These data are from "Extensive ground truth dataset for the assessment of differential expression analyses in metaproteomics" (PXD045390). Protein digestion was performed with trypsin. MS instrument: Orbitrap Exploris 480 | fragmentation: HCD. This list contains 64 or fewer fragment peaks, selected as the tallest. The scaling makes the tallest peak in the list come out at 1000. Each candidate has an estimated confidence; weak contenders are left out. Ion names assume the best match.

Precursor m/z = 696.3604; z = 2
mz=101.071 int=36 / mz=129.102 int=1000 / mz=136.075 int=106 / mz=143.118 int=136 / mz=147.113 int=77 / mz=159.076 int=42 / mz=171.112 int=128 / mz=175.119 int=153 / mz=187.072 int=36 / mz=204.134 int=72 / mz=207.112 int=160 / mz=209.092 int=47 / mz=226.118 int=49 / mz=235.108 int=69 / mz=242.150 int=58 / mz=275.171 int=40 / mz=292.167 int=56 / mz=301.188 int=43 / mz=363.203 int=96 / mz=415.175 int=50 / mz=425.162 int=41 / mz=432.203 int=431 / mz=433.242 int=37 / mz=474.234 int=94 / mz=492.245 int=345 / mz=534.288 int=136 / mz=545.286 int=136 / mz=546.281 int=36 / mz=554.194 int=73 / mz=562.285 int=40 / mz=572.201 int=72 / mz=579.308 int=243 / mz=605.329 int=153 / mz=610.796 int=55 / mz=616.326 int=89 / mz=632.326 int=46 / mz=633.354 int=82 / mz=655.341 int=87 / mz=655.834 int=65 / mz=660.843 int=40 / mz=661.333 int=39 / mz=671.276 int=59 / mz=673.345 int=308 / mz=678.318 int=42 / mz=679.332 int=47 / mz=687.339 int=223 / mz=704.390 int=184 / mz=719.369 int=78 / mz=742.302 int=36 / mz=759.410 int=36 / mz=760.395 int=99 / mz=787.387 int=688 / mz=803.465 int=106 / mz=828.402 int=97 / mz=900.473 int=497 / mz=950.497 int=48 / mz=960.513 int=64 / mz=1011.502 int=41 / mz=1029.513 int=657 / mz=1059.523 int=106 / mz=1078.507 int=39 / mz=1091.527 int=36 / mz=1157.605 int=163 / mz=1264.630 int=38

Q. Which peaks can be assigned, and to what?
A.
136.075 → immonium Y
175.119 → y1
207.112 → a2
235.108 → b2
242.150 → internal-GAL
292.167 → internal-YK
363.203 → b3
415.175 → y3-NH3
432.203 → y3
474.234 → b4-H2O
492.245 → b4
545.286 → y4
579.308 → y10^2
605.329 → b5
616.326 → y5
660.843 → y11^2
673.345 → y6
719.369 → b6
787.387 → y7
900.473 → y8
960.513 → b9
1011.502 → y9-H2O
1029.513 → y9
1157.605 → y10

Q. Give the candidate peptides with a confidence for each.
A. AYKEINGALPC(cam)R (99%)
Likely also present: QPDTM(ox)VAVTGTAGK [z=2] - y1 147.113, y2 204.134, b2 226.118, y3 275.171, y5 433.242, y6 534.288, y7 633.354, y8 704.390, y9 803.465, y10 950.497